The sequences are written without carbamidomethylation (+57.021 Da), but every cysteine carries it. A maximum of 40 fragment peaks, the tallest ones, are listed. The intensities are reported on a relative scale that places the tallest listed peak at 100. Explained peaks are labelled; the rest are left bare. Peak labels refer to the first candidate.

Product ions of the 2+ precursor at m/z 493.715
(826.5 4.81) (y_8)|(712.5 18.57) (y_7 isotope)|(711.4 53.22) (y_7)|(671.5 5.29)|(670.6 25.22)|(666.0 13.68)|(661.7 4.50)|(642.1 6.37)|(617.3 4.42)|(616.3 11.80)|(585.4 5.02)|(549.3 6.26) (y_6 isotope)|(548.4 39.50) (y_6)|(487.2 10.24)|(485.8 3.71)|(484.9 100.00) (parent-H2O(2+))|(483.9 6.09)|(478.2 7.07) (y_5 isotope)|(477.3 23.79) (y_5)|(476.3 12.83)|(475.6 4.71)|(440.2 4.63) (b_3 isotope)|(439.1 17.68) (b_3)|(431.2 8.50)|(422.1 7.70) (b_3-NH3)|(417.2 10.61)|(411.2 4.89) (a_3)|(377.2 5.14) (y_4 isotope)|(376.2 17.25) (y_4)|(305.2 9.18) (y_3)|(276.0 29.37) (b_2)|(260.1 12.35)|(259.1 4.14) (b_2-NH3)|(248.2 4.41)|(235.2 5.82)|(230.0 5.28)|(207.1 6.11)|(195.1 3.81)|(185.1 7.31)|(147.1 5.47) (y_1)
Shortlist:
#1 CDYATAGTK (0.99)
Elemental formula: C40H63N11O16S
Theoretical neutral mass: 985.4175 Da
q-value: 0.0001
Source protein: Rhodanese domain-containing protein (Tb09.160.5050, Q38EP7)
Position in protein: 143-151
Precursor neutral mass: 985.415 Da
Order taken from the database: G7-T8

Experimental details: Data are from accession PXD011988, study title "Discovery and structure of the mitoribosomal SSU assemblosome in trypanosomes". Sample species: Trypanosoma brucei brucei TREU927. The sample: strain: TREU927; material: affinity-purified mitoribosomal small subunit assembly intermediate. enzyme=trypsin. Run on LTQ Orbitrap Elite. Fragment tolerance: 0.5 m/z.